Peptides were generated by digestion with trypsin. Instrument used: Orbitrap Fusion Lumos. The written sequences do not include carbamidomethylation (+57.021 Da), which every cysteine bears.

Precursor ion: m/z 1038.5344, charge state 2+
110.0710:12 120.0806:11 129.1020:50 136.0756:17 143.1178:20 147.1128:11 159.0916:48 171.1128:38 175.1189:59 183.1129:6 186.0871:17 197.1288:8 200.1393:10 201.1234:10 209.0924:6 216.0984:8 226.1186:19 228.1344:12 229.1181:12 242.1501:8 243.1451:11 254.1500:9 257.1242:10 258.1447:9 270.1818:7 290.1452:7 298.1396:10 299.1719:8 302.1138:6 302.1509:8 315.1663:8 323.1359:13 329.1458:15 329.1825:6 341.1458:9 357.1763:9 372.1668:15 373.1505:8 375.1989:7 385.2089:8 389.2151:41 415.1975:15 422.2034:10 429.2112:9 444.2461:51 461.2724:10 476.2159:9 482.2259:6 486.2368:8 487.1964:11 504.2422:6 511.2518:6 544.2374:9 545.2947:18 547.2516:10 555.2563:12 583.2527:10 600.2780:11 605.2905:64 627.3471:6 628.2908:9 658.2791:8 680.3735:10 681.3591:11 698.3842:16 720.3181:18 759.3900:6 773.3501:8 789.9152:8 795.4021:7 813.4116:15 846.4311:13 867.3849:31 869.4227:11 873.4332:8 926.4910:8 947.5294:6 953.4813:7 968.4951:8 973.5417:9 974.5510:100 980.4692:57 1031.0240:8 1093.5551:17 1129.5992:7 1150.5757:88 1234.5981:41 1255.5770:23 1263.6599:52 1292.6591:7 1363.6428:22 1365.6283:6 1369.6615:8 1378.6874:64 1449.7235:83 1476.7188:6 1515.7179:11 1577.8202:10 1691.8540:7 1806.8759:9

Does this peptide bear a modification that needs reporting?
No, there is none to report.

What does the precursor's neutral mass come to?
The m/z less the proton mass (1.00728), all multiplied by 2, is 2075.054 Da.

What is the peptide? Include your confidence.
{"AVVDNKADLGIIFDTDVDR": 0.99}

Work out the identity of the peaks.
175.1189 y1, 290.1452 y2, 389.2151 y3, 504.2422 y4, 605.2905 y5, 720.3181 y6, 867.3849 y7, 980.4692 y8, 1093.5551 y9, 1150.5757 y10, 1263.6599 y11, 1378.6874 y12, 1449.7235 y13, 1577.8202 y14, 1691.8540 y15, 846.4311 y15^2, 1806.8759 y16, 953.4813 y17^2, 171.1128 b2, 270.1818 b3, 385.2089 b4, 627.3471 b6, 698.3842 b7, 813.4116 b8, 926.4910 b9, 486.2368 y4-H2O, 482.2259 b5-NH3, 680.3735 b7-H2O, 681.3591 b7-NH3, 795.4021 b8-H2O, 143.1178 a2, 200.1393 internal KA, 201.1234 internal DL-CO, 229.1181 internal DL, 243.1451 internal NK, 315.1663 internal KAD, 329.1458 internal VDN, 357.1763 internal ADLG, 429.2112 internal DNKA, 120.0806 imm(F)

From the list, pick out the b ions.
b2, b3, b4, b6, b7, b8 and b9.

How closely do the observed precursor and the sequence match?
Theory gives m/z 1038.5340; the error is then +0.4 ppm.

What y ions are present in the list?
y1, y2, y3, y4, y5, y6, y7, y8, y9, y10, y11, y12, y13, y14, y15, y16 and y17.